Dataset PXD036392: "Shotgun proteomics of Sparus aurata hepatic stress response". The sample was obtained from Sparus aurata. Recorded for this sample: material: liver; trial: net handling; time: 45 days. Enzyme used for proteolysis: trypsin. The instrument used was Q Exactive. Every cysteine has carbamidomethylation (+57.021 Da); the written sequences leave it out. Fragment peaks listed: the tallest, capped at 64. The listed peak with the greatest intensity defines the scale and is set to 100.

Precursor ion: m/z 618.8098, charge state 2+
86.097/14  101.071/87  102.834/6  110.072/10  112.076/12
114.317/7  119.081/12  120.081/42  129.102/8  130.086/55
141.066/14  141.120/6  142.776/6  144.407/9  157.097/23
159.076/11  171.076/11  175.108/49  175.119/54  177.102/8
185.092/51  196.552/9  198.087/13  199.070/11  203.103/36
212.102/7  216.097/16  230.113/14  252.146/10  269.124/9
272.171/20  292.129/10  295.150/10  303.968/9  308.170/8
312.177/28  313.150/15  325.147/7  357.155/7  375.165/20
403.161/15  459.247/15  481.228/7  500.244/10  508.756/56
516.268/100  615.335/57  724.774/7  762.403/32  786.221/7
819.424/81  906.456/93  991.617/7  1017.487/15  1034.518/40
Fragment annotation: imm Q 101.071, imm H 110.072, imm F 120.081, VG-CO internal 129.102, VG internal 157.097, a2 175.108, y1 175.119, b2-H2O 185.092, QS-H2O internal 198.087, b2 203.103, TQ-H2O internal 212.102, QS internal 216.097, TQ internal 230.113, SGF internal 292.129, y2-NH3 295.150, y5^2 308.170, y2 312.177, b3-H2O 313.150, y3 459.247, y9-H2O^2 508.756, y4 516.268, y5 615.335, y6 762.403, y7 819.424, y8 906.456, y9-NH3 1017.487, y9 1034.518
Interpretation: TTQSGFVGFHR 0.99
Theoretical neutral mass: 1235.6047 Da
Backbone bonds with an ion: 9 of 10
From protein: Uricase (uox, A0A671YRD6)
Taxon: Sparus aurata
Neutral mass: 1235.605 Da
Residues the ladder does not order: none